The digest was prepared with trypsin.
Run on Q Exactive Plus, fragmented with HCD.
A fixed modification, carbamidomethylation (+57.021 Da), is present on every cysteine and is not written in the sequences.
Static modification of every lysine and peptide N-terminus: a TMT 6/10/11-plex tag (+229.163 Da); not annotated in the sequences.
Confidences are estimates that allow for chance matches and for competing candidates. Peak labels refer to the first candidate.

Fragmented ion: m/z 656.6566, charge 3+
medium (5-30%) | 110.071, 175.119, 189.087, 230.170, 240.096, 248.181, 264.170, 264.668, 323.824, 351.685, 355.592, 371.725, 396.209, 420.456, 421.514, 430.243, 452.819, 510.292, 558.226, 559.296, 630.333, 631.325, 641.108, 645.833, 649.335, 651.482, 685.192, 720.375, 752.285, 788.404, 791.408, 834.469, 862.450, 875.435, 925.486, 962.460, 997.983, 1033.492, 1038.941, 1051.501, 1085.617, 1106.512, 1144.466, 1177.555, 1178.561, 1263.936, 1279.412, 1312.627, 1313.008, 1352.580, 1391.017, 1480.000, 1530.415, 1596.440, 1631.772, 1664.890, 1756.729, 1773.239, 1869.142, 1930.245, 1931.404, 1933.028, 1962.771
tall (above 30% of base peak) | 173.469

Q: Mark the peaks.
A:
y1	175.119
cleaved tag	230.170
y4	559.296
y5	630.333
b5-H2O	631.325
b5	649.335
b6	720.375
y7	788.404
b7	791.408
b8	862.450
y8	875.435
y9	962.460
y11	1106.512
y12	1177.555
y12 M+1	1178.561

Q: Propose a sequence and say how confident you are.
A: ASSSSAAAGSSSSAAQQQR (near certain, 99%)

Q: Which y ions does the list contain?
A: y1, y4, y5, y7, y8, y9, y11 and y12.

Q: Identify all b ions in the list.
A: b5, b6, b7 and b8.

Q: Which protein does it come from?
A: Class E vacuolar protein-sorting machinery protein HSE1 (CTHT_0042300, G0SAH4, Chaetomium thermophilum), residues 191 to 209.

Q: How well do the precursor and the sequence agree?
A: The computed m/z is 656.6575; the error is therefore -1.4 ppm.